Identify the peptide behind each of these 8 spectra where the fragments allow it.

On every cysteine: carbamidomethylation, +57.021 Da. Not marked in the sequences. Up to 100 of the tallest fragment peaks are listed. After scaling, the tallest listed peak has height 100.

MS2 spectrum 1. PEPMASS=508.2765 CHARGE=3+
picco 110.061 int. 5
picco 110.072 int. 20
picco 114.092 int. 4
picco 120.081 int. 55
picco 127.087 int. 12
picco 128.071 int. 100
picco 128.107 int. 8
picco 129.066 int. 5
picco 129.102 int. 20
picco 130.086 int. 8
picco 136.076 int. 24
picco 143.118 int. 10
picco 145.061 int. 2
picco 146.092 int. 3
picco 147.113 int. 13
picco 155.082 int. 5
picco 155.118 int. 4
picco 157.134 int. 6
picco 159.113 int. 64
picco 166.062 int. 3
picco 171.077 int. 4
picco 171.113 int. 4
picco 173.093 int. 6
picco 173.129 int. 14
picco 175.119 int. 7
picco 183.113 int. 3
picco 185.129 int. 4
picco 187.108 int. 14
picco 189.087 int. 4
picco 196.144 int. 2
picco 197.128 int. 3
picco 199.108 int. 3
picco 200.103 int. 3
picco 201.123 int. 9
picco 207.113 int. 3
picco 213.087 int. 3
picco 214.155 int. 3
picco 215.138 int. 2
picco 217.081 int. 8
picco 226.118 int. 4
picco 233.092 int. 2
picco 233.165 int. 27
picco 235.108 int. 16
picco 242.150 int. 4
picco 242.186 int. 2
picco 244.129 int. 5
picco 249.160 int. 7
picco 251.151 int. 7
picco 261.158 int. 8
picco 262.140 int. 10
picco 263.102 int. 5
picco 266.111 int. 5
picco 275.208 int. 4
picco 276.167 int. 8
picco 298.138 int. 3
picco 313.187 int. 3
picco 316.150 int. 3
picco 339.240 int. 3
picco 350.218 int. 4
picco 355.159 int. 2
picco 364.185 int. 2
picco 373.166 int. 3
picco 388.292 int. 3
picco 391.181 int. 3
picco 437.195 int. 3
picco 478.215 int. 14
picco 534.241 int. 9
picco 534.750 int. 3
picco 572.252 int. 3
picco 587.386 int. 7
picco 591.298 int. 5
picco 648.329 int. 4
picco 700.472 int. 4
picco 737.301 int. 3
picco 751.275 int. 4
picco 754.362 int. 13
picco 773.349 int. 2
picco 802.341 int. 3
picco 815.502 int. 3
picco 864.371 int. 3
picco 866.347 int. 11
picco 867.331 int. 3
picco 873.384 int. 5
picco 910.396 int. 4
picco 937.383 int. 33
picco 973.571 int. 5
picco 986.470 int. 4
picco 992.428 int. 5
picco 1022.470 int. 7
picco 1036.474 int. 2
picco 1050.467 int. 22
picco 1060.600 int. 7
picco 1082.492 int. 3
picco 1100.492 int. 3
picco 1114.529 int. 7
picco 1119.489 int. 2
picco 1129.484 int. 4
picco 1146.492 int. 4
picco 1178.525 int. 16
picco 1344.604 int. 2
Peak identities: 120.081 (imm. F) | 129.102 (y1-H2O+) | 130.086 (y1-NH3+) | 147.113 (y1+) | 173.129 (a2+) | 183.113 (b2-H2O+) | 201.123 (b2+) | 275.208 (y2+) | 298.138 (b3-H2O+) | 316.150 (b3+) | 388.292 (y3+) | 587.386 (y5+) | 700.472 (y6+) | 815.502 (y7+) | 973.571 (y9+) | 1060.600 (y10+)
Peptide: VTDFSGTDIAQLKK
P(correct): 99%
Modified residues: none; Precursor mass error: +2.5 ppm; Intensity explained: 19%; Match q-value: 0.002; Protein: Heme oxygenase (LOC118279239, A0A9R0DVV3); Protein positions: 160-173; Observed mass: 1521.808 Da

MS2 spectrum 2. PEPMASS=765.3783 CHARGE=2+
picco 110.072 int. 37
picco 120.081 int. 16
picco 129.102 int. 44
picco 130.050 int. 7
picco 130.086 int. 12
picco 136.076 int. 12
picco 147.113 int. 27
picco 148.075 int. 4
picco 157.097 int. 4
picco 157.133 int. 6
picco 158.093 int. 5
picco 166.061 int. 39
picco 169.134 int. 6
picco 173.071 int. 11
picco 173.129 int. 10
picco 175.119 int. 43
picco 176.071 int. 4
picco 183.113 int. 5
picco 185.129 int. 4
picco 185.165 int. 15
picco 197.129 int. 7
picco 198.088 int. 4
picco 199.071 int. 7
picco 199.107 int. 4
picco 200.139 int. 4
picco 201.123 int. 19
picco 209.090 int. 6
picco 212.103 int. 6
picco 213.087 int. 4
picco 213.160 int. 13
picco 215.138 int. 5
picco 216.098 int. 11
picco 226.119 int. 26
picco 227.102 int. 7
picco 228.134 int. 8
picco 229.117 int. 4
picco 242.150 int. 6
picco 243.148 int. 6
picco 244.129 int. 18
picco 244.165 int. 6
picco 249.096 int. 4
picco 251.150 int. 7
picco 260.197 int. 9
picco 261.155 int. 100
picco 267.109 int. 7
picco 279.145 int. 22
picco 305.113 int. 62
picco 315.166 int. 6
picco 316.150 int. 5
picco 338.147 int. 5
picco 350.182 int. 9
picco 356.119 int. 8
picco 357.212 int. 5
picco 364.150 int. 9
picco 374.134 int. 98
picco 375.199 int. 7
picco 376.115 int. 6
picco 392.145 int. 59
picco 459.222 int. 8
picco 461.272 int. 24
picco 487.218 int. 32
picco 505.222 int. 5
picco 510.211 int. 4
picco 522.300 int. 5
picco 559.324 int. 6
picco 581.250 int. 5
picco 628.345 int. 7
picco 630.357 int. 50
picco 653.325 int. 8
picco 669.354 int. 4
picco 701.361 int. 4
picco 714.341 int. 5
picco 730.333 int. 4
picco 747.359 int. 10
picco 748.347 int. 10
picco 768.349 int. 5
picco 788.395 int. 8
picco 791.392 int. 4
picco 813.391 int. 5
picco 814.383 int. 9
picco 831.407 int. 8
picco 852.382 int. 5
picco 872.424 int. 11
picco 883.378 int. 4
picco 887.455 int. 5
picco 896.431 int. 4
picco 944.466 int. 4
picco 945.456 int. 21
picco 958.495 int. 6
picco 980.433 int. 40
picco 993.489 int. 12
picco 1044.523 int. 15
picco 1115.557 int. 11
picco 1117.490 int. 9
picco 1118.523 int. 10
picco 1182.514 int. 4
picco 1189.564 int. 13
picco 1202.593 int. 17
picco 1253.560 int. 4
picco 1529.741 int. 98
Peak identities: no assignments
Peptide: no reliable match
Observed mass: 1528.742 Da

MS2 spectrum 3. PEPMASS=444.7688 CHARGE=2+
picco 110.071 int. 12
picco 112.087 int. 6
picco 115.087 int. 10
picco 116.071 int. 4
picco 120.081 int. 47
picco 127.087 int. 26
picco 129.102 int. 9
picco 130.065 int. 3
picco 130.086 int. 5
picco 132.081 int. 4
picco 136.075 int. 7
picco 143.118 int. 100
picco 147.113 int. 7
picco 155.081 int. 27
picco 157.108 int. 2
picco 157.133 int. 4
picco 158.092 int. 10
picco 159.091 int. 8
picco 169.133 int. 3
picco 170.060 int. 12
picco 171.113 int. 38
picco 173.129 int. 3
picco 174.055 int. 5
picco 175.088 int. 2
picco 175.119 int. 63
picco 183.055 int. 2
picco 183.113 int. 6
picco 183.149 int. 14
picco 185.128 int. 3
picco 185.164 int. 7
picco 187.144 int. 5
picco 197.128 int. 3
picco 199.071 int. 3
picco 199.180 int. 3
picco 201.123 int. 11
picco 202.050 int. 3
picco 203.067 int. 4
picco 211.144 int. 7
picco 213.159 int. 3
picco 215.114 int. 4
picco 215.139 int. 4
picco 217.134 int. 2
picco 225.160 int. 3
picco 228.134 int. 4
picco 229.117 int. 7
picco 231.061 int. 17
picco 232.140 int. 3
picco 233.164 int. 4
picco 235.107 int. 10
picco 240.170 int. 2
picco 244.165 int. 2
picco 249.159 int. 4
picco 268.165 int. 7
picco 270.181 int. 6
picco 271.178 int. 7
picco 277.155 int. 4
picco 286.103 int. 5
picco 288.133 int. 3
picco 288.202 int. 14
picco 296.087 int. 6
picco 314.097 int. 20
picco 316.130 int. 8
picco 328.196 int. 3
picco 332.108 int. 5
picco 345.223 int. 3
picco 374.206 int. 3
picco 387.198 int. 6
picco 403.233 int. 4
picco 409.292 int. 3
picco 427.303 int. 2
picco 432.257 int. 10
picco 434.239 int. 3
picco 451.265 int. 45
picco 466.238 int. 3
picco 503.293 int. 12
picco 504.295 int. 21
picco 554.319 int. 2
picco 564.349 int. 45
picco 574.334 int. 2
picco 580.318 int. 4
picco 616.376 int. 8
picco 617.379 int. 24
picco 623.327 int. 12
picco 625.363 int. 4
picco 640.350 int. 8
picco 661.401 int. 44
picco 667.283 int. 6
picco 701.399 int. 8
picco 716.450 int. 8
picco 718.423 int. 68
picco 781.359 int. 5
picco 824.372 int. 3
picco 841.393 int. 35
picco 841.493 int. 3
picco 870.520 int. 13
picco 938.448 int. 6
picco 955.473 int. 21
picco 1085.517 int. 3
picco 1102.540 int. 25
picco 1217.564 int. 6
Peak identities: 112.087 (imm. R-NH3) | 127.087 (internal GP-CO) | 136.075 (imm. Y) | 143.118 (a2+) | 155.081 (internal GP) | 157.108 (y1-H2O+) | 158.092 (y1-NH3+) | 171.113 (b2+) | 175.119 (y1+) | 183.149 (internal PL-CO) | 211.144 (internal PL) | 228.134 (b3+) | 249.159 (internal LY-CO) | 268.165 (internal LGP) | 271.178 (y2-NH3+) | 277.155 (internal LY) | 288.202 (y2+) | 374.206 (internal PLY) | 434.239 (y3-NH3+) | 451.265 (y3+) | 564.349 (y4+) | 661.401 (y5+) | 701.399 (y6-NH3+) | 718.423 (y6+)
Peptide: GLGPLYLR
P(correct): 50%
Close rivals: GIGPLYLR, 50%
The I/L forms fit the peaks equally well.
Observed mass: 887.523 Da

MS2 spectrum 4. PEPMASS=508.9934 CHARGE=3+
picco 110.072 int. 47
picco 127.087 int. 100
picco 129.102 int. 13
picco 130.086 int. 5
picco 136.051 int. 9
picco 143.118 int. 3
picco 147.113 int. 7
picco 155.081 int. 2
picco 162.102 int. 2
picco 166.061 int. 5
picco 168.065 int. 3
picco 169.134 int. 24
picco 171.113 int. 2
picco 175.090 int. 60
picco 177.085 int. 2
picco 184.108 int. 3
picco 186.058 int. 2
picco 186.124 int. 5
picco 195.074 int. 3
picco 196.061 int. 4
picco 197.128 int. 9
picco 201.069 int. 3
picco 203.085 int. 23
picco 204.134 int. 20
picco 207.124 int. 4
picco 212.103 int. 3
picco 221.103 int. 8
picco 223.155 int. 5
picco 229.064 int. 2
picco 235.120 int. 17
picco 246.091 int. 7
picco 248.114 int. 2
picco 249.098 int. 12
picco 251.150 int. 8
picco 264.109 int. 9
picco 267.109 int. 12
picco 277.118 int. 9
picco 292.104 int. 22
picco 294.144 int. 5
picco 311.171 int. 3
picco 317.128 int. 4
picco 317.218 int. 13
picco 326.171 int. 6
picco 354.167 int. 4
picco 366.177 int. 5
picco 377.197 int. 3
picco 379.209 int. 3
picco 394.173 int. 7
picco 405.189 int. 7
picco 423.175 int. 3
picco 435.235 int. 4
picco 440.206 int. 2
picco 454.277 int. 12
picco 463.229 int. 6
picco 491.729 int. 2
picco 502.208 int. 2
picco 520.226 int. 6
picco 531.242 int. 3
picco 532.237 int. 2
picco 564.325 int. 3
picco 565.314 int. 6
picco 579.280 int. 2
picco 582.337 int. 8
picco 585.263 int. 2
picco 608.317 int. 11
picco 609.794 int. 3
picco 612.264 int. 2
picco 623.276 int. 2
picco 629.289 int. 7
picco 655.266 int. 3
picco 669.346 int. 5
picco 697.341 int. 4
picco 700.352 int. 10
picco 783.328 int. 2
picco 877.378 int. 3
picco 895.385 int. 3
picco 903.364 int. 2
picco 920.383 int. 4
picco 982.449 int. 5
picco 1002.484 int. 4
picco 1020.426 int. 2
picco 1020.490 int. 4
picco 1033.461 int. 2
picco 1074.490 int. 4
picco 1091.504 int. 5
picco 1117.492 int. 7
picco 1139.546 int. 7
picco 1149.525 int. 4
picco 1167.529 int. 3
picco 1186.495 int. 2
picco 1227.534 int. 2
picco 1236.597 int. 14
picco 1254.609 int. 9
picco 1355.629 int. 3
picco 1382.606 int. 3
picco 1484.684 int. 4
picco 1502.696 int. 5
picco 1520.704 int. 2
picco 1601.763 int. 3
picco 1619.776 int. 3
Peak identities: no assignments
Peptide: no confident match
Observed mass: 1523.958 Da

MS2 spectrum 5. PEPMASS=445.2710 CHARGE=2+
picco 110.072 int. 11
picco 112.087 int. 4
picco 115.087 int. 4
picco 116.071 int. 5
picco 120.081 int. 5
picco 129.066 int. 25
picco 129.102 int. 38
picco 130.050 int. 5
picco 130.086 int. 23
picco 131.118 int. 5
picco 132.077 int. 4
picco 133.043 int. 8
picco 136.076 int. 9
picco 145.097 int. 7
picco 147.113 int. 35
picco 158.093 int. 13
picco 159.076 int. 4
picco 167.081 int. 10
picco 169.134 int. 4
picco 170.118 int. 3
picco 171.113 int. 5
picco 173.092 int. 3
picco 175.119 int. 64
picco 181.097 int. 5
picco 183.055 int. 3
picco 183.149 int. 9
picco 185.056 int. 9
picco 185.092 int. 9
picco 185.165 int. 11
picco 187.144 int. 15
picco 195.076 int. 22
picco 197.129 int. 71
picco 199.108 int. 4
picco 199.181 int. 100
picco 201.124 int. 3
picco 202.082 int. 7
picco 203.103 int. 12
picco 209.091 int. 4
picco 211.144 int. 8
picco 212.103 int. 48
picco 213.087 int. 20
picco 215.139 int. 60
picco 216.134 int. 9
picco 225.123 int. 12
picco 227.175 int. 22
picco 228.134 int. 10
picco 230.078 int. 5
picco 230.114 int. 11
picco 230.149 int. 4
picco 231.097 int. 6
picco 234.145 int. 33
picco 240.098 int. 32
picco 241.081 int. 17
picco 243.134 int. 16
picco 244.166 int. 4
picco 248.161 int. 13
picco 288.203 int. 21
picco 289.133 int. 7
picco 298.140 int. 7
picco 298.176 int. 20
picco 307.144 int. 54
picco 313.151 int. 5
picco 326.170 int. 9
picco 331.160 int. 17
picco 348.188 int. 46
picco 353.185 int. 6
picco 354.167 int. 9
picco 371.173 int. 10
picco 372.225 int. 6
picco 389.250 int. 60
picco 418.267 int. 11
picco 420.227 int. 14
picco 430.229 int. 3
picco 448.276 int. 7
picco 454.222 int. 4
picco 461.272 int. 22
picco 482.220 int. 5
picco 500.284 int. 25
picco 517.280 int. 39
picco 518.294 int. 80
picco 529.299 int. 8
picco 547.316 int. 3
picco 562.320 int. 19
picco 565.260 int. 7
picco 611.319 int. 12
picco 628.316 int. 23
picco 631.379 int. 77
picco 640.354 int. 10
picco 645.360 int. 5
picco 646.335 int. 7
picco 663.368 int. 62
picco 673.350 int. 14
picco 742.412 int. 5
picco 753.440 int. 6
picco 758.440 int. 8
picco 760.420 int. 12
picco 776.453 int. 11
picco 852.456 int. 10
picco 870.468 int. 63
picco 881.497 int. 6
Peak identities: 129.102 (y1-H2O+) | 130.086 (y1-NH3+) | 147.113 (y1+) | 199.181 (a2+) | 216.134 (y2-H2O+) | 227.175 (b2+) | 234.145 (y2+) | 331.160 (y3-NH3+) | 348.188 (y3+) | 430.229 (internal TTIN) | 461.272 (y4+) | 562.320 (y5+) | 645.360 (y6-H2O+) | 646.335 (y6-NH3+) | 663.368 (y6+) | 758.440 (y7-H2O+) | 776.453 (y7+)
Peptide: LLTTINSK
P(correct): 99%
Modified residues: none; Precursor mass error: -0.7 ppm; Intensity explained: 26%; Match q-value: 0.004; Observed mass: 888.527 Da

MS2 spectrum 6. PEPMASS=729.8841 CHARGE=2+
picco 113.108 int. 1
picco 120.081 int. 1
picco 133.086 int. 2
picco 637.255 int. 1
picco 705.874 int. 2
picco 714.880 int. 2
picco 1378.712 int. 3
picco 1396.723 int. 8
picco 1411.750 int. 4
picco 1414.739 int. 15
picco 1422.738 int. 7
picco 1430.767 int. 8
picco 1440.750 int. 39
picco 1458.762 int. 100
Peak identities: no assignments
Peptide: unknown
Observed mass: 1457.754 Da

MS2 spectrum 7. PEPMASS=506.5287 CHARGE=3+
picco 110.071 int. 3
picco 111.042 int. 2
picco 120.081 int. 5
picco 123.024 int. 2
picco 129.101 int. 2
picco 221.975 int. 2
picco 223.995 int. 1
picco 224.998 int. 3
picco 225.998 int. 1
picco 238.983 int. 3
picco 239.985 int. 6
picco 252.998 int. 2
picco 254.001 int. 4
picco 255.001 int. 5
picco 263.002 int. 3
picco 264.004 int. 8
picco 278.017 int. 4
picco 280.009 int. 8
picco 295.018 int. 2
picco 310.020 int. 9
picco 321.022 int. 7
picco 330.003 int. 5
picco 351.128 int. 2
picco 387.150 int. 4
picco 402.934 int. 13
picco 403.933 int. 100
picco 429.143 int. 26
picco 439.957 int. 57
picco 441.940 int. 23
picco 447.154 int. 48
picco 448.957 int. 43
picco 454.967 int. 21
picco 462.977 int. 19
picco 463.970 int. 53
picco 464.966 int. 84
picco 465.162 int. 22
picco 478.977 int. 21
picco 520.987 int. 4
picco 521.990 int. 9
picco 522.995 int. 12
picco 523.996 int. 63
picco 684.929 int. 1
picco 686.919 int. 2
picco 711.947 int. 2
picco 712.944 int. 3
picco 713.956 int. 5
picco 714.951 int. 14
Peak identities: no assignments
Peptide: unknown
Observed mass: 1516.564 Da

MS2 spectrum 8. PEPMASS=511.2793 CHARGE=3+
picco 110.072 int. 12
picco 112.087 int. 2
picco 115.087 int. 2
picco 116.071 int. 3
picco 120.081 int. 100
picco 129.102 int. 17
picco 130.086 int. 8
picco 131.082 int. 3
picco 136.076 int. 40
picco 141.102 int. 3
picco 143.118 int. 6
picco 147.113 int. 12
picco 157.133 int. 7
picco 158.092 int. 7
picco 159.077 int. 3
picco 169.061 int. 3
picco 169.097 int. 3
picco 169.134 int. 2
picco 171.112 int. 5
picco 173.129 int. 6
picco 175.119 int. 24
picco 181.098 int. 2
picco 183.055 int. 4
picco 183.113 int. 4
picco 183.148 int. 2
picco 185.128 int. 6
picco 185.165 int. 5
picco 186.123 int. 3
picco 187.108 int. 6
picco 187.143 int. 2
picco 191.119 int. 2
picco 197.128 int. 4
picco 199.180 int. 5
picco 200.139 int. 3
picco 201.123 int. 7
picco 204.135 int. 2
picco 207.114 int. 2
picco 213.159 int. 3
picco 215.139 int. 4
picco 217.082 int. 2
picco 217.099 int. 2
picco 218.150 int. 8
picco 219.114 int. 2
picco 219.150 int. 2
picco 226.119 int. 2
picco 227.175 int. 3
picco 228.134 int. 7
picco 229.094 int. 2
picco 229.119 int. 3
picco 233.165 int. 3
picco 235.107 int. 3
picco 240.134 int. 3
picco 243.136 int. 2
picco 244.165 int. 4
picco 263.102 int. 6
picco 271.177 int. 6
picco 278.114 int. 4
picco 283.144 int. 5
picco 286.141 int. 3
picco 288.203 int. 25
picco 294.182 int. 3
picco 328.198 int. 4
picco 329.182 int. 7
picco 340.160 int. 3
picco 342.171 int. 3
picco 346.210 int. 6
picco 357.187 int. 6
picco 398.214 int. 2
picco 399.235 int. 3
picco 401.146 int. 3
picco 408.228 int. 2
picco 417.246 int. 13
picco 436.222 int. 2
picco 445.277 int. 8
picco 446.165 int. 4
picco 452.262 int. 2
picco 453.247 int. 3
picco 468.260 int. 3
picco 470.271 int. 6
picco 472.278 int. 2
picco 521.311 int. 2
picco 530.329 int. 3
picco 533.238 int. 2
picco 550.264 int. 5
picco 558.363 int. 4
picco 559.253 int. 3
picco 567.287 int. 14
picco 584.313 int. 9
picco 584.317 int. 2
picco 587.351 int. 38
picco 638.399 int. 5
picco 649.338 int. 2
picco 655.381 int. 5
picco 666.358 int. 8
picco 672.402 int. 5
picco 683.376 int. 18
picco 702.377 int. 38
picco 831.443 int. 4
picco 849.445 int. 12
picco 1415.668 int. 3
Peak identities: 112.087 (imm. R-NH3) | 120.081 (imm. F) | 143.118 (internal GL-CO) | 158.092 (y1-NH3+) | 171.112 (internal GL) | 175.119 (y1+) | 200.139 (internal NL-CO) | 215.139 (internal LE-CO) | 226.119 (b2-NH3+) | 228.134 (internal NL) | 229.094 (internal NN) | 235.107 (internal FD-CO) | 243.136 (internal LE) | 263.102 (internal FD) | 271.177 (y2-NH3+) | 286.141 (internal DGL) | 288.203 (y2+) | 294.182 (y5++) | 340.160 (b3-NH3+) | 357.187 (b3+) | 399.235 (y3-H2O+) | 417.246 (y3+) | 452.262 (b4-H2O+) | 453.247 (b4-NH3+) | 470.271 (b4+) | 530.329 (y4+) | 567.287 (b5-NH3+) | 584.317 (b5+) | 587.351 (y5+) | 666.358 (b6-NH3+) | 683.376 (b6+) | 702.377 (y6+) | 831.443 (y7-H2O+) | 849.445 (y7+)
Peptide: KNNLNVFDGLELR
P(correct): 99%
Modified residues: none; Precursor mass error: +0.4 ppm; Intensity explained: 55%; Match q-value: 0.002; Protein: LOW QUALITY PROTEIN: protein doublesex (LOC118275260, A0A9R0EPP1); Protein positions: 222-234; Observed mass: 1530.816 Da

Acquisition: Species in the dataset: Spodoptera frugiperda and Trichoplusia ni. The digest was prepared with trypsin. The software merged each recognised isotope cluster into one peak at charge 1.